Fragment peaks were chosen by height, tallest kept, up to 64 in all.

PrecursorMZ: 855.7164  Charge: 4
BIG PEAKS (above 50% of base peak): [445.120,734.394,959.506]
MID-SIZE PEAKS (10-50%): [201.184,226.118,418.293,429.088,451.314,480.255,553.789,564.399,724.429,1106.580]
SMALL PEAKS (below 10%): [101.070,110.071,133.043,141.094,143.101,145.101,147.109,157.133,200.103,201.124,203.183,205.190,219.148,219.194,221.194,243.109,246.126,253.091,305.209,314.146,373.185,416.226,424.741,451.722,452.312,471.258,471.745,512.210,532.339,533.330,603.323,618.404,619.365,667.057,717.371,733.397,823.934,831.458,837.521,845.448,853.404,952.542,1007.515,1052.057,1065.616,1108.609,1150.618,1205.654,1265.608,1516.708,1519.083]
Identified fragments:
y1 +K[iTRAQ8plex]: 451.314
y2 +L: 564.399
y3 +C[Carbamidomethyl]: 724.429
y4 +I: 837.521
y5 +D: 952.542
y6 +L: 1065.616
y6^2+: 533.330
y12^2+: 845.448
b1 +[iTRAQ8plex]-L: 418.293
b2 +N: 532.339
b3 +S: 619.365
b4 +D: 734.394
b5 +P: 831.458
b6 +Q: 959.506
b7 +F: 1106.580
b8 +V: 1205.654
y15-17^2+: 1007.515
b4-17: 717.371
internal AQ: 200.103
internal PQ: 226.118
internal QN: 243.109
internal HD: 253.091
internal AQN: 314.146
internal PQF: 373.185
imm. Q: 101.070
imm. H: 110.071
imm. C(cam): 133.043
intact tag: 305.209
y1 isotope: 452.312
Ranking:
1. [iTRAQ8plex]-LNSDPQFVLAQNVGTTHDLLDIC[Carbamidomethyl]LK[iTRAQ8plex] [confident]
PTMs: an iTRAQ 8-plex tag on the N-terminus, carbamidomethylation on C23 and an iTRAQ 8-plex tag on K25; Molecular formula: C137[13C]14H247N39[15N]2O46S; Share of listed intensity explained: 53%; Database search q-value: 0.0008; Precursor neutral mass: 3418.836 Da

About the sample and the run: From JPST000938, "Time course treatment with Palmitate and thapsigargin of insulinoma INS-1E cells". The sample analysed here came from Rattus rattus. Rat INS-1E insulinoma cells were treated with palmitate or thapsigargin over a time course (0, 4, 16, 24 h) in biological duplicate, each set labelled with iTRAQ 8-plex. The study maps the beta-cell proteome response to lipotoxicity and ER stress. Sample details: material: INS-1E insulinoma cells; strain: INS-1E. The proteins were cleaved with trypsin. MS2 spectra: HCD, acquired on LTQ Orbitrap Velos.